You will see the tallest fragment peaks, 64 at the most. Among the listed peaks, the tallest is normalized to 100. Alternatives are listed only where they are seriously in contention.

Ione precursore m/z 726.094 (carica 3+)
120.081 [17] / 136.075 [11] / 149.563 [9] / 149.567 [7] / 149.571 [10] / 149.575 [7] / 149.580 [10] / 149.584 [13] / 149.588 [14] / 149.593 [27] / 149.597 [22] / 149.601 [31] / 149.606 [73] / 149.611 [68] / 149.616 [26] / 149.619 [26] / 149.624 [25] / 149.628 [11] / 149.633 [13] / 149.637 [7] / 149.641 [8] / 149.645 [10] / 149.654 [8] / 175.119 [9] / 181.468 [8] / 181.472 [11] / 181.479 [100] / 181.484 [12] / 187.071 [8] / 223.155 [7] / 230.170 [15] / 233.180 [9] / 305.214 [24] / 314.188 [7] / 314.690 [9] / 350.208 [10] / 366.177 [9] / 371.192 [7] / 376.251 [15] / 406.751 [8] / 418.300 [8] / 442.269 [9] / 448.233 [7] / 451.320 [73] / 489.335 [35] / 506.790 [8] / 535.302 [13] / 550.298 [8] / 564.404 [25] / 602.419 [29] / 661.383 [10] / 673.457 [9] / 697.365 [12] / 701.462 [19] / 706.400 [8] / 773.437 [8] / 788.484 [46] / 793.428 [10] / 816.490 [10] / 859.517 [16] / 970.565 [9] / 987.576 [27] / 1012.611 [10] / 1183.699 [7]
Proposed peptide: [TMTpro]-ALLADAQIM[Oxidation]LDHLK[TMTpro] (60%); alternatively [TMTpro]-ALLADAQLM[Oxidation]LDHLK[TMTpro] (40%)
Mass alone cannot separate the I and L versions.
Observed mass: 2175.260 Da
Identified fragments under the best match: 451.320 -> y1 | 564.404 -> y2 | 701.462 -> y3 | 816.490 -> y4 | 376.251 -> b1 | 489.335 -> b2 | 602.419 -> b3 | 673.457 -> b4 | 788.484 -> b5 | 859.517 -> b6 | 987.576 -> b7 | 1012.611 -> y6-CH4SO | 1183.699 -> b9-CH4SO | 366.177 -> int LDH | 371.192 -> int LADA | 305.214 -> intact tag

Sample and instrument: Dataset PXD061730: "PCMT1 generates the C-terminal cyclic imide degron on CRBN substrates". Species listed for the study: Homo sapiens and Mus musculus. Digested with trypsin. How were the spectra acquired? On Orbitrap Eclipse, using HCD.